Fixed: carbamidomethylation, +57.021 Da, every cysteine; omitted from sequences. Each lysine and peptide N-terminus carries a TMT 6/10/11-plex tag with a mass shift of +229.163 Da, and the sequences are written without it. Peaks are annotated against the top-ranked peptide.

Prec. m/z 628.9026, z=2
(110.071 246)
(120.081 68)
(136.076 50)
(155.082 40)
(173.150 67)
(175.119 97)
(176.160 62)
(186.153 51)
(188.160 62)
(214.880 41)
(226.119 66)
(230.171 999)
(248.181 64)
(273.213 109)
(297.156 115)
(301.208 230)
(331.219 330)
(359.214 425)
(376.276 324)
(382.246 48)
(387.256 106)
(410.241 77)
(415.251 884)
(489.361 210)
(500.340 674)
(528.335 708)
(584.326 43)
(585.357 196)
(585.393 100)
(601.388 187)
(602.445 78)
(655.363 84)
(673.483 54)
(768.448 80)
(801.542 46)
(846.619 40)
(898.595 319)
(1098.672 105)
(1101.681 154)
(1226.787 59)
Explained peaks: 376.276 -> y1 +K, 489.361 -> y2 +L, 602.445 -> y3 +L, 673.483 -> y4 +A, 801.542 -> y6 +GA, 898.595 -> y7 +P, 359.214 -> b1 +E, 584.326 -> b4 +PGA, 655.363 -> b5 +A, 768.448 -> b6 +L, 331.219 -> a1, 226.119 -> int. PGA, 297.156 -> int. PGAA, 410.241 -> int. PGAAL, 230.171 -> intact tag
Putative IDs:
- EPGAALLK, high, 99%
Formula: C52[13C]8H103N11[15N]2O15
Calculated mass: 1255.7906 Da
Mass error: +0.1 ppm
Bonds covered: 6 of 7
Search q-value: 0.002
Protein's organism: Homo sapiens
Neutral mass: 1255.791 Da
Residues the ladder does not order: G3-A4

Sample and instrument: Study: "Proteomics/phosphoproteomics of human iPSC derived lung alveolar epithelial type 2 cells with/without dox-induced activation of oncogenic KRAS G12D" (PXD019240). This sample is of Homo sapiens origin. Experimental condition: strain: iPSC line with NKX2-1 GFP and SFTPC tdTomato reporters; material: iPSC-derived alveolar epithelial type 2 cells; genotype: doxycycline-inducible KRAS G12D in AAVS1; extract: whole proteome; tmt mix: doxycycline vs vehicle. The proteins had been digested by trypsin. Note that the instrument was Q Exactive HF-X. Peaks come from MaxQuant's processed lists, in which most multiply charged fragments are given as 1+.